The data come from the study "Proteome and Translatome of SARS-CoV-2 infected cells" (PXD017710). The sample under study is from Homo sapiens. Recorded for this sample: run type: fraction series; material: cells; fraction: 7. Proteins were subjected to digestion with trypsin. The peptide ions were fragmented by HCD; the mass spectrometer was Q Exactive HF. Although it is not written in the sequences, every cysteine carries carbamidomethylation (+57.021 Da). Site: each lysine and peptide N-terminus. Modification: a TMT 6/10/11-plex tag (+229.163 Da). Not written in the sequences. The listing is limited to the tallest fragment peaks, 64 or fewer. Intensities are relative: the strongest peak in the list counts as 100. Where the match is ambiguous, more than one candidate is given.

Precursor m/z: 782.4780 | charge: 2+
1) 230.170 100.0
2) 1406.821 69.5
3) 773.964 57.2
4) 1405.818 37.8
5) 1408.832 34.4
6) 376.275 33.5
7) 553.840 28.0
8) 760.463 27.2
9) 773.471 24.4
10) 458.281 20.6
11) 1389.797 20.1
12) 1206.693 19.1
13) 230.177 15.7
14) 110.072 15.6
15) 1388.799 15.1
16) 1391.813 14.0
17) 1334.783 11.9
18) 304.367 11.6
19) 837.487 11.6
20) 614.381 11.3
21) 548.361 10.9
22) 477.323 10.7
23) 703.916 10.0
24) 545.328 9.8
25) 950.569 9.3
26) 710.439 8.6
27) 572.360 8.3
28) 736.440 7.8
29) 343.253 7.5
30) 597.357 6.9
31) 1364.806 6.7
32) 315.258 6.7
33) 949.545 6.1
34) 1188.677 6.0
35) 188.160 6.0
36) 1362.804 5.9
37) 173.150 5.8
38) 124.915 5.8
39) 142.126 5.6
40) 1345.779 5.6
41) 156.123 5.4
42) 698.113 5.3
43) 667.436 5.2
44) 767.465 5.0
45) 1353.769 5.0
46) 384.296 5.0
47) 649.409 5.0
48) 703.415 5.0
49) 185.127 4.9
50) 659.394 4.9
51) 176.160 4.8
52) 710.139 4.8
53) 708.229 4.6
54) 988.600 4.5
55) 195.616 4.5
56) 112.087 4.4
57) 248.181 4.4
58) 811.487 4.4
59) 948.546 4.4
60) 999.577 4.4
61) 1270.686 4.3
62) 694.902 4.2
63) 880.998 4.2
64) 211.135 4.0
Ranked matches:
1. LDRLTSTATK [0.99]
Modifications: only the fixed ones; Formula: C62[13C]8H124N16[15N]2O21; Theoretical neutral mass: 1562.9398 Da; Mass error: +1.1 ppm; Matched intensity: 46%; Bond coverage: 9 of 9; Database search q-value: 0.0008; Protein match: Prolyl 4-hydroxylase subunit alpha-1 (P4HA1, P13674); Protein's organism: Homo sapiens; Observed mass: 1562.941 Da; Stretches of unproven order: none
Ion assignments:
1) 230.170 100.0 (cleaved tag)
2) 1406.821 69.5 (none)
3) 773.964 57.2 (precursor-NH3(2+))
4) 1405.818 37.8 (none)
5) 1408.832 34.4 (none)
6) 376.275 33.5 (y1)
7) 553.840 28.0 (y8(2+))
8) 760.463 27.2 (none)
9) 773.471 24.4 (precursor-H2O(2+))
10) 458.281 20.6 (b2)
11) 1389.797 20.1 (none)
12) 1206.693 19.1 (none)
13) 230.177 15.7 (none)
14) 110.072 15.6 (none)
15) 1388.799 15.1 (none)
16) 1391.813 14.0 (none)
17) 1334.783 11.9 (none)
18) 304.367 11.6 (none)
19) 837.487 11.6 (y6)
20) 614.381 11.3 (b3)
21) 548.361 10.9 (y3)
22) 477.323 10.7 (y2)
23) 703.916 10.0 (none)
24) 545.328 9.8 (y8-NH3(2+))
25) 950.569 9.3 (y7)
26) 710.439 8.6 (b4-NH3)
27) 572.360 8.3 (none)
28) 736.440 7.8 (y5)
29) 343.253 7.5 (b1)
30) 597.357 6.9 (b3-NH3)
31) 1364.806 6.7 (none)
32) 315.258 6.7 (a1)
33) 949.545 6.1 (none)
34) 1188.677 6.0 (b9)
35) 188.160 6.0 (none)
36) 1362.804 5.9 (none)
37) 173.150 5.8 (none)
38) 124.915 5.8 (none)
39) 142.126 5.6 (none)
40) 1345.779 5.6 (none)
41) 156.123 5.4 (none)
42) 698.113 5.3 (none)
43) 667.436 5.2 (none)
44) 767.465 5.0 (none)
45) 1353.769 5.0 (none)
46) 384.296 5.0 (none)
47) 649.409 5.0 (y4)
48) 703.415 5.0 (none)
49) 185.127 4.9 (none)
50) 659.394 4.9 (none)
51) 176.160 4.8 (none)
52) 710.139 4.8 (none)
53) 708.229 4.6 (none)
54) 988.600 4.5 (none)
55) 195.616 4.5 (none)
56) 112.087 4.4 (Imm-R-NH3)
57) 248.181 4.4 (none)
58) 811.487 4.4 (b5-NH3)
59) 948.546 4.4 (none)
60) 999.577 4.4 (none)
61) 1270.686 4.3 (none)
62) 694.902 4.2 (none)
63) 880.998 4.2 (none)
64) 211.135 4.0 (none)